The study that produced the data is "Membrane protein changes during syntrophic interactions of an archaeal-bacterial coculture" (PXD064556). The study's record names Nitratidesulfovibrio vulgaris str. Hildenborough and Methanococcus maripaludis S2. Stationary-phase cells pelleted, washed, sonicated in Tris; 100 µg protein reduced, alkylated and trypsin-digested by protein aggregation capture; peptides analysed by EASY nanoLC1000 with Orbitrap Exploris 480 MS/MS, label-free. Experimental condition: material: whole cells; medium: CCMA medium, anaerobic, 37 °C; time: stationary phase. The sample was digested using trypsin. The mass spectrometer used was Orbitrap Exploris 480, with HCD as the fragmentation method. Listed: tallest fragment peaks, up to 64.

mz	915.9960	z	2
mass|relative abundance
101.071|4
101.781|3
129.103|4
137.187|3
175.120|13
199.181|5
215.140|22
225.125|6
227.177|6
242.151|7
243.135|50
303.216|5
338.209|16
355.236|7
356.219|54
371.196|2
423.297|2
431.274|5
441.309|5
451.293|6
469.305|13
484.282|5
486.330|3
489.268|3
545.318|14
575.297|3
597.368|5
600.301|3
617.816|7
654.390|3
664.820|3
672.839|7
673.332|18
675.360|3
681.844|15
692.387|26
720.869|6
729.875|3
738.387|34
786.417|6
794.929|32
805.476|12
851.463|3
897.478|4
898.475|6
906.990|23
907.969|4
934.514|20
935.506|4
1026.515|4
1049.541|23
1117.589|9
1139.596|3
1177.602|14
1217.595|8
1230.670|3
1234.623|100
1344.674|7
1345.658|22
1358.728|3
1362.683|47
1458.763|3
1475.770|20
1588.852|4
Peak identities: {"1234.623": "y10", "356.219": "b3", "243.135": "b2", "1362.683": "y11", "738.387": "y12++", "794.929": "y13++", "692.387": "y5", "1049.541": "y8", "906.990": "prec-H2O++", "1345.658": "y11-NH3", "215.140": "a2", "1475.770": "y12", "934.514": "y7", "673.332": "y11-NH3++", "338.209": "b3-H2O", "681.844": "y11++", "545.318": "y4", "1177.602": "y9", "175.120": "y1", "469.305": "b4", "805.476": "y6", "1217.595": "y10-NH3", "1344.674": "y11-H2O", "672.839": "y11-H2O++", "617.816": "y10++", "355.236": "int. LLQ", "242.151": "int. LQ", "227.177": "int. IL", "786.417": "y13-NH3++", "451.293": "b4-H2O", "225.125": "b2-H2O", "597.368": "b5", "303.216": "y2", "199.181": "int. IL-CO", "431.274": "y3", "441.309": "a4", "1588.852": "y13", "897.478": "b8", "101.071": "imm Q", "1026.515": "b9", "729.875": "y12-NH3++", "1139.596": "b10", "654.390": "b6", "675.360": "y5-NH3"}
Possible peptides:
#1 EILLQGQDEIFNQKR [0.99]
PTMs: none
Mass error: +7.6 ppm
Matched intensity: 91%
Bond coverage: 13 of 14
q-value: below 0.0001
Residues the ladder does not order: E1-I2